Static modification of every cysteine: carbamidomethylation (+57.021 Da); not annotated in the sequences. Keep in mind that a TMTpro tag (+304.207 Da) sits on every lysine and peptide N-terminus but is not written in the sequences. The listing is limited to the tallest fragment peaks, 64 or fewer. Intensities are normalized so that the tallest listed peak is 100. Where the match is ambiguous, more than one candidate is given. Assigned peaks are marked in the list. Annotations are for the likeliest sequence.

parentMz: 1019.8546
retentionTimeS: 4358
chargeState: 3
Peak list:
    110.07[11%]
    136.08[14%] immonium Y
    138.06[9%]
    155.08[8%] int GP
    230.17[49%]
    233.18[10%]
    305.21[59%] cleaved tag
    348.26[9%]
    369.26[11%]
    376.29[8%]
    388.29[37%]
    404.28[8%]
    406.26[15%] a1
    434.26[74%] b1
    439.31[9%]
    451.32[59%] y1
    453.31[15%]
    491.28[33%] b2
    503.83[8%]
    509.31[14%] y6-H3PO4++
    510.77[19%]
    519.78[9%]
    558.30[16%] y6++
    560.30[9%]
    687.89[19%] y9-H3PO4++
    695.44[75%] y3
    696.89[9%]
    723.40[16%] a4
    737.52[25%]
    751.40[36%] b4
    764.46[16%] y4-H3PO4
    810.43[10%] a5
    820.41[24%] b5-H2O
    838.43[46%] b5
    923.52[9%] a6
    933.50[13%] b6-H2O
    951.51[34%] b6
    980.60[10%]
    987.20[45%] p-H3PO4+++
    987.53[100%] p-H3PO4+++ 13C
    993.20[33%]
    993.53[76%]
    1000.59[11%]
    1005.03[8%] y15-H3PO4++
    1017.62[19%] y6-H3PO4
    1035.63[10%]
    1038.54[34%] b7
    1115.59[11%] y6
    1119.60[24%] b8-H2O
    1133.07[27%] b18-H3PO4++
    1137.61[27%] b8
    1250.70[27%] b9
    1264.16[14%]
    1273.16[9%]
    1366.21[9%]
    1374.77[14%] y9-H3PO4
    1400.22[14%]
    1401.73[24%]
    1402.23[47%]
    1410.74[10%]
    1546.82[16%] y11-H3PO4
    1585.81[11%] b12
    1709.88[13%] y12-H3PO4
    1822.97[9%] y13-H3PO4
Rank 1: EGPYSISVLYGDEEVPRS(ph)PFK 99%
Precursor mass error: +0.9 ppm; Matched intensity: 65%; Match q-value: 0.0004; Protein match: Filamin-A (FLNA, P21333); Position in protein: 1516-1536; Species: Homo sapiens; Measured neutral mass: 3056.542 Da

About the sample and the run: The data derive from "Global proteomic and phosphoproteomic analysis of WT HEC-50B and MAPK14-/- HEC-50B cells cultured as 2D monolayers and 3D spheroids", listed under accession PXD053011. The sample analysed here came from Homo sapiens. The sample: strain: HEC-50B; material: cells; time: 12 days culture; extract: phosphopeptides (Fe-NTA enrichment); mixed conditions: wild type and MAPK14 knockout, 2D monolayer and 3D spheroid; fraction: 2. The proteins had been digested by trypsin. Data were collected with HCD fragmentation on Orbitrap Exploris 480.